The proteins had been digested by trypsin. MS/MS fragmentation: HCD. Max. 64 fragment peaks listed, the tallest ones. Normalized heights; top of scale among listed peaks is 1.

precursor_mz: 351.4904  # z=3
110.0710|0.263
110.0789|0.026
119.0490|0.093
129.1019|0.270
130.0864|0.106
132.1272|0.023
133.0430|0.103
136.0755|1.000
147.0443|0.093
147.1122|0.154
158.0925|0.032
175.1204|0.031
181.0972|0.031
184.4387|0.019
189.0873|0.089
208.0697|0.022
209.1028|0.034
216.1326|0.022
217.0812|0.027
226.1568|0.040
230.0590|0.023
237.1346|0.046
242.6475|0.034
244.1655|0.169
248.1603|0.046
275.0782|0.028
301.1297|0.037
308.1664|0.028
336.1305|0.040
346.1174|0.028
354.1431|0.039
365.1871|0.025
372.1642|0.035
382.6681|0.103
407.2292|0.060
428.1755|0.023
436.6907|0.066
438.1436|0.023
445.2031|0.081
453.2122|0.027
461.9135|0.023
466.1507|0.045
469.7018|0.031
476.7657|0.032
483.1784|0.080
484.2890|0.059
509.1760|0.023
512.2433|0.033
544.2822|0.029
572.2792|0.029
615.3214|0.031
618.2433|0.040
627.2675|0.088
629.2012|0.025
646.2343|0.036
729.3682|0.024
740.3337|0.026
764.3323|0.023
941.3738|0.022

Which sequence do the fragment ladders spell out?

Given a precursor m/z of 351.4904 and a charge of 3+, the neutral mass equals 1051.449 Da.

Here is the y series, read from the C-terminus and starting from water plus a proton (19.018):
y1 147.1122: +128.0944 = K
y2 244.1655: +97.0533 = P
y3 407.2292: +163.0637 = Y
y4 544.2822: +137.0530 = H
y5 615.3214: +71.0392 = A
y6 729.3682: +114.0468 = N
Spacing between the final y ion and MH+: 323.09 = a gap, perhaps C(+57.02) + Y

b series | from N-terminus | start H+ (1.007):
b 438.1436: +437.1363 = a gap (residues unknown)
b 509.1760: +71.0324 = A
b 646.2343: +137.0583 = H
Difference between MH+ less water and the last b ion: 388.21 = a gap (residues unknown)

Together the steps give (323.09 Da)NAHYPK, with each open stretch written as its mass.

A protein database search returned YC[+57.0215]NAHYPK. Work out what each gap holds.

The gap of 323.09 is YC[+57.0215], calculated 323.094.
Total: 1051.455 Da calculated, 1051.449 Da from the precursor.

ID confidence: 99%
Annotation: imm(H) (110.0710), y1-H2O+ (129.1019), y1-NH3+ (130.0864), imm(C(cam)) (133.0430), imm(Y) (136.0755), y1+ (147.1122), int(AH) (209.1028), y2-H2O+ (226.1568), y2+ (244.1655), int(C[+57.0215]N) (275.0782), int(HY) (301.1297), y5++ (308.1664), int(C[+57.0215]NA) (346.1174), y6++ (365.1871), int(AHY) (372.1642), y3+ (407.2292), y7-NH3++ (436.6907), b3+ (438.1436), y7++ (445.2031), int(C[+57.0215]NAH) (483.1784), b4+ (509.1760), y4+ (544.2822), y5+ (615.3214), a5+ (618.2433), b5+ (646.2343), y6+ (729.3682)